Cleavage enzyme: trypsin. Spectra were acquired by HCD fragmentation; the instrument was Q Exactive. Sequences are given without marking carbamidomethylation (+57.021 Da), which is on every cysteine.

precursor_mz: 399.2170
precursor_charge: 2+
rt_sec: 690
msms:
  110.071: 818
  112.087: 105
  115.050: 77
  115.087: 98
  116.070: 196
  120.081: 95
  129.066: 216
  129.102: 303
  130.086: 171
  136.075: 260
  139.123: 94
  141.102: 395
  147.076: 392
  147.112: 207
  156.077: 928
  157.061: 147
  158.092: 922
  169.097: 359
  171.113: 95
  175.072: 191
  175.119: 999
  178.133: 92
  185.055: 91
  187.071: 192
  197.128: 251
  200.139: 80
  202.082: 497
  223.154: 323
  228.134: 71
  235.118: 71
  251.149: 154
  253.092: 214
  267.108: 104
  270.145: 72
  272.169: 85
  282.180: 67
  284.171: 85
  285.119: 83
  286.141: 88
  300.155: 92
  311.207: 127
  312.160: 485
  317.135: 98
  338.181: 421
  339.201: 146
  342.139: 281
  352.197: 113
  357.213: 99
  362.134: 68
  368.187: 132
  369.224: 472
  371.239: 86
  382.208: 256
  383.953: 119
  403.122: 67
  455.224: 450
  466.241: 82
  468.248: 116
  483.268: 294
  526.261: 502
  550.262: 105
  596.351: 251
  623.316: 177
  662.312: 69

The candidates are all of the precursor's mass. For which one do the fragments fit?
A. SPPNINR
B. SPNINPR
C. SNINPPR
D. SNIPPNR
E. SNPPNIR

C
Number of matched b and y ions: 2 for A, 4 for B, 8 for C, 5 for D and 4 for E.

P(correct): 99%
Fragment annotation:
  175.119 y1
  272.169 y2
  369.224 y3
  483.268 y4
  596.351 y5
  202.082 b2
  526.261 b5
  623.316 b6
  158.092 y1-NH3
  352.197 y3-NH3
  466.241 y4-NH3
  185.055 b2-NH3
  112.087 R-NH3 immonium